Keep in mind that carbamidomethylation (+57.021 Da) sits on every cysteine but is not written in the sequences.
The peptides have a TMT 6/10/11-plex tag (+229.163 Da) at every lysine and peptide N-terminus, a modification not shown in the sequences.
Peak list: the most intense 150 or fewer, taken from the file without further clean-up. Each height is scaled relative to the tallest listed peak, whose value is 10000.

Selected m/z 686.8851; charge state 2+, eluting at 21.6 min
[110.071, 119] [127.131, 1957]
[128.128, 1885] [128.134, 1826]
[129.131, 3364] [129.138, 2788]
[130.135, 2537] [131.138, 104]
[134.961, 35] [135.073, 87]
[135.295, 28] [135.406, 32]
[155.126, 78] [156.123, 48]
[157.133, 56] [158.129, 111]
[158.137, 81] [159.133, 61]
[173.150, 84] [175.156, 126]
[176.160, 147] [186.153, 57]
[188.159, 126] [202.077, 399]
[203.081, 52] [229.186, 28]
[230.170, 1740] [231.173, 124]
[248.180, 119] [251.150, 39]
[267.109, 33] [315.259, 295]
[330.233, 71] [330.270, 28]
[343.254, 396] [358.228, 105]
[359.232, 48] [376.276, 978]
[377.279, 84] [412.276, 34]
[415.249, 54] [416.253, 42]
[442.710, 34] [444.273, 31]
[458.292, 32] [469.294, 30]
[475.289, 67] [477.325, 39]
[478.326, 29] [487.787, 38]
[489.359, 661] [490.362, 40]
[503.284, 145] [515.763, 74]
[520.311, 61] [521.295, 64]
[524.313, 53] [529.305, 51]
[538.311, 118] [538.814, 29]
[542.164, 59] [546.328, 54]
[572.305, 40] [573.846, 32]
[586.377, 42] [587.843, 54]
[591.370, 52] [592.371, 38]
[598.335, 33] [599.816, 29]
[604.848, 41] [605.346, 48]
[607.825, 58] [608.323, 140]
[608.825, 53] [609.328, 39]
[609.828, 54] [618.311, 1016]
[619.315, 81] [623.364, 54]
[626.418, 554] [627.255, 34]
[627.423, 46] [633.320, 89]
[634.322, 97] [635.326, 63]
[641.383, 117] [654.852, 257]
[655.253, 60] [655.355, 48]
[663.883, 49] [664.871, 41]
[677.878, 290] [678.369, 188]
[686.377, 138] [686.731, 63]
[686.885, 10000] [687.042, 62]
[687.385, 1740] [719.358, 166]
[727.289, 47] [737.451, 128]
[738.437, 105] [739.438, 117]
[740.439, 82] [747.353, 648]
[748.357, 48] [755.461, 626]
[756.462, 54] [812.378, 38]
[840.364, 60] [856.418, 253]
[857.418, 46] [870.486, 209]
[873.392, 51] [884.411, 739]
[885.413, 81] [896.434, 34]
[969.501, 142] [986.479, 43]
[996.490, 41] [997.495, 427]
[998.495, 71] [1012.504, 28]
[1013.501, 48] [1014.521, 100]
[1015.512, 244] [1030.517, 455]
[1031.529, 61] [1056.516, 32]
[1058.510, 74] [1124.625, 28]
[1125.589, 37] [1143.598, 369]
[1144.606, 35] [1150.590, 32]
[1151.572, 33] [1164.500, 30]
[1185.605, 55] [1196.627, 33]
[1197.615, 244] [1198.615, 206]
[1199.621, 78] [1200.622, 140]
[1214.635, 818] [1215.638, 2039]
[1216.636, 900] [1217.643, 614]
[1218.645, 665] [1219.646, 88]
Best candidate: LCDEHLK
Estimated confidence: 99%
Modifications: only the fixed ones
Chemical formula: C54[13C]8H103N13[15N]2O17S
Share of listed intensity explained: 76%
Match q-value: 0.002
Observed mass: 1371.756 Da
Residues the ladder does not order: none
Fragment assignments: 110.071 immonium H | 127.131 reporter | 128.128 reporter | 128.134 reporter | 129.131 reporter | 129.138 reporter | 130.135 reporter | 131.138 reporter | 230.170 cleaved tag | 231.173 cleaved tag iso1 | 251.150 internal HL | 267.109 internal EH | 315.259 a1 | 343.254 b1 | 376.276 y1 | 377.279 y1 iso1 | 442.710 b5++ | 475.289 a2 | 489.359 y2 | 490.362 y2 iso1 | 503.284 b2 | 515.763 y6++ | 542.164 internal CDEH | 618.311 b3 | 619.315 b3 iso1 | 626.418 y3 | 627.423 y3 iso1 | 677.878 p-H2O++ | 678.369 p-NH3++ | 686.885 p++ | 687.385 p++ iso1 | 719.358 a4 | 737.451 y4-H2O | 738.437 y4-NH3 | 747.353 b4 | 748.357 b4 iso1 | 755.461 y4 | 756.462 y4 iso1 | 856.418 a5 | 857.418 a5 iso1 | 870.486 y5 | 884.411 b5 | 885.413 b5 iso1 | 969.501 a6 | 997.495 b6 | 998.495 b6 iso1 | 1012.504 y6-H2O | 1030.517 y6 | 1031.529 y6 iso1

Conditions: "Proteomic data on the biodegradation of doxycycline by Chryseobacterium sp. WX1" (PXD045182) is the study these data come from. Sample organism: Chryseobacterium sp. P567. Cleaved with trypsin. Run on Orbitrap Exploris 480, fragmented with HCD.